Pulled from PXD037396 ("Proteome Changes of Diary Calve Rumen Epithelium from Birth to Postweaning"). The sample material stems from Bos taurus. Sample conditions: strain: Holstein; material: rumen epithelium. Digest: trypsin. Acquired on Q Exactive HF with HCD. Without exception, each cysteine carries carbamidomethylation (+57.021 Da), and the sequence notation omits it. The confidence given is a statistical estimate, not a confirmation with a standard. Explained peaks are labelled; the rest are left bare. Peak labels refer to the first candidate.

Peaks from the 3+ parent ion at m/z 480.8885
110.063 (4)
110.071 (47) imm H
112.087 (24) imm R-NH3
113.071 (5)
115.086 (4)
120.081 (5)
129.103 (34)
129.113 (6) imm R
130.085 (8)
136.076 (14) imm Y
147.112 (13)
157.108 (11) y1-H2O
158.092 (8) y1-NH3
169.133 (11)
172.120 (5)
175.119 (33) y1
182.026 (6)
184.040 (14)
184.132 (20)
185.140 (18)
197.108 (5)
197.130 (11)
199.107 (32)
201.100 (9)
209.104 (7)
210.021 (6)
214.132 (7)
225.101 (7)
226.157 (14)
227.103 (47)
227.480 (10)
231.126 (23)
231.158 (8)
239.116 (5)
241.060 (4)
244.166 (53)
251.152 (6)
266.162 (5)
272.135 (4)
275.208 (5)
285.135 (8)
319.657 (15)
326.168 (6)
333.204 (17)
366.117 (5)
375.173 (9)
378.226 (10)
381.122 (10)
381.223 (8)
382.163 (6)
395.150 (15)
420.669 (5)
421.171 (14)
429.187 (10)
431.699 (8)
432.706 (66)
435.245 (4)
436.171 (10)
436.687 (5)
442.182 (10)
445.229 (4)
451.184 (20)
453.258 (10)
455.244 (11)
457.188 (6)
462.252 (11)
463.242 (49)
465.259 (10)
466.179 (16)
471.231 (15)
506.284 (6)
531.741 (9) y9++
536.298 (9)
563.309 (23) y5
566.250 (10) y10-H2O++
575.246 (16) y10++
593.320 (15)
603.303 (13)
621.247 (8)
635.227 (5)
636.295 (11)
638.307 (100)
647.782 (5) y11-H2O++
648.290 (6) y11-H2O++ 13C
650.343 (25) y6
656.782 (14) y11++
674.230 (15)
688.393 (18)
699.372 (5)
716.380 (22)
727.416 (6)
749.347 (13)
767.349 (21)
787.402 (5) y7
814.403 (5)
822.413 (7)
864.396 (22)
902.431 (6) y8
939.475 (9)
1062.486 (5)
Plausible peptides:
  KYSCDHSTSLSR, probability 99%
Modifications: only the fixed ones; Molecular formula: C58H93N19O22S; Calculated monoisotopic mass: 1439.6463 Da; Error: -1.8 ppm; Intensity explained: 19%; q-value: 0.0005; Species: Bos taurus